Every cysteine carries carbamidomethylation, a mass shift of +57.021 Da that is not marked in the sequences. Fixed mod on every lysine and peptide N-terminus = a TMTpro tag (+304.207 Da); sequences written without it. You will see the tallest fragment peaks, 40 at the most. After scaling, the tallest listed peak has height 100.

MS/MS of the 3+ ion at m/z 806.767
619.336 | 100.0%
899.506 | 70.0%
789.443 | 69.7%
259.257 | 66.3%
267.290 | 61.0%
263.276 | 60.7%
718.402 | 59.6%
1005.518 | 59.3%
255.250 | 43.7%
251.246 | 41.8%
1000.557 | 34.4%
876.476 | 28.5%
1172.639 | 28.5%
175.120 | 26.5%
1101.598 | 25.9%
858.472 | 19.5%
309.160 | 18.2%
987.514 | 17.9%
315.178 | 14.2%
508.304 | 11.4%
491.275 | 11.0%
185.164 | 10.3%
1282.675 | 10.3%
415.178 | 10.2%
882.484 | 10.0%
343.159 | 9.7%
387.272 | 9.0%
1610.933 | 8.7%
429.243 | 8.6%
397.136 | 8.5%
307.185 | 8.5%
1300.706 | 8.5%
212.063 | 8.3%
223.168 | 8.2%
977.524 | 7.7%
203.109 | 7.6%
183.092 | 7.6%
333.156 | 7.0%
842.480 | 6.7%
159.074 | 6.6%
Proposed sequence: GEQVASEIQATTGNNQVLVR - 99%
Calculated monoisotopic mass: 2417.2835 Da | Explained intensity: 59% | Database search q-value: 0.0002 | Source protein: Vesicle transport through interaction with t-SNAREs-like 1B (I79_004066, G3H1L7) | Residues: 105-124 | Species: Cricetulus griseus | Measured neutral mass: 2417.279 Da
Peak assignments:
175.120,y1+
387.272,y3+
491.275,b2+
619.336,b3+
718.402,b4+
789.443,b5+
842.480,y7+
858.472,b6-H2O+
876.476,b6+
882.484,y8-NH3+
899.506,y8+
977.524,a7+
987.514,b7-H2O+
1000.557,y9+
1005.518,b7+
1101.598,y10+
1172.639,y11+
1282.675,y12-H2O+
1300.706,y12+

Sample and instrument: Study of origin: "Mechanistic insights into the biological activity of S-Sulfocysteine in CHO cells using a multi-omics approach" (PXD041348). Organism: Cricetulus griseus. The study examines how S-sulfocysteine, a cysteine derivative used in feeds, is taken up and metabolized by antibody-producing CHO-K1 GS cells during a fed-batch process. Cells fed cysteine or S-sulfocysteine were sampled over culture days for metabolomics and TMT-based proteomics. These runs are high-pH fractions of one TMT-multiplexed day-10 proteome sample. The protease here was trypsin. The instrument used was timsTOF Pro.